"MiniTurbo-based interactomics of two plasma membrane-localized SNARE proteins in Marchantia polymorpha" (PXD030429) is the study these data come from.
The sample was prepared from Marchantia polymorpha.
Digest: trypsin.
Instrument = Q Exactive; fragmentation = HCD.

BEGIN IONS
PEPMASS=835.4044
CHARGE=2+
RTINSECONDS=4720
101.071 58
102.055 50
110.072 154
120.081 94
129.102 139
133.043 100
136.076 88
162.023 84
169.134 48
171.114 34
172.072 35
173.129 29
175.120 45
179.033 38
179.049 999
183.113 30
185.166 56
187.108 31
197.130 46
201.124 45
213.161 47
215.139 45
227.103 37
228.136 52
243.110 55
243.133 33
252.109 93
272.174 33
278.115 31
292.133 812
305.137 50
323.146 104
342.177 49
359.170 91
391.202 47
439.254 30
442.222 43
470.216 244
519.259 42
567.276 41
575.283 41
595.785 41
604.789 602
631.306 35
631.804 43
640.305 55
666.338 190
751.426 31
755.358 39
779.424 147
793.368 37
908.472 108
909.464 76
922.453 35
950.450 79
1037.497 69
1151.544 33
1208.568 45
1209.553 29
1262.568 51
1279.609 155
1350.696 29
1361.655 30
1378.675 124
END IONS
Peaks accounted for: y1 179.049, y2 292.133, y3 391.202, y5 519.259, b2 252.109, b3 323.146, b4 470.216, b5 567.276, b6 666.338, b7 779.424, b8 908.472, b9 1037.497, b10 1151.544, b11 1208.568, b11 2+ 604.789, b12 1279.609, b12 2+ 640.305, b13 1378.675, b3-H2O 305.137, b11-H2O 2+ 595.785, b12-NH3 1262.568, b12-H2O 2+ 631.306, b13-NH3 1361.655, a4 442.222, a7 751.426, int(PV-CO) 169.134, int(AV) 171.114, int(NG) 172.072, int(VL-CO) 185.166, int(PV) 197.130, int(VL) 213.161, int(LE-CO) 215.139, int(GAV) 228.136, int(NGA) 243.110, int(LE) 243.133, int(NGAV) 342.177, int(PVLE) 439.254, immonium E 102.055, immonium H 110.072, immonium F 120.081, immonium C(cam) 133.043, b12-H2O 2+ M+1 631.804
Leading candidate: HNAFPVLEENGAVLC[+57.0215] [confident, 99%]
Modified residues: carbamidomethylation on C15
Chemical formula: C73H112N20O23S
Precursor mass error: +0.8 ppm
Share of listed intensity explained: 82%
Bonds covered: 13 of 14
Measured neutral mass: 1668.794 Da
Peptide ends: one end was not made by the enzyme
Order taken from the database: H1-N2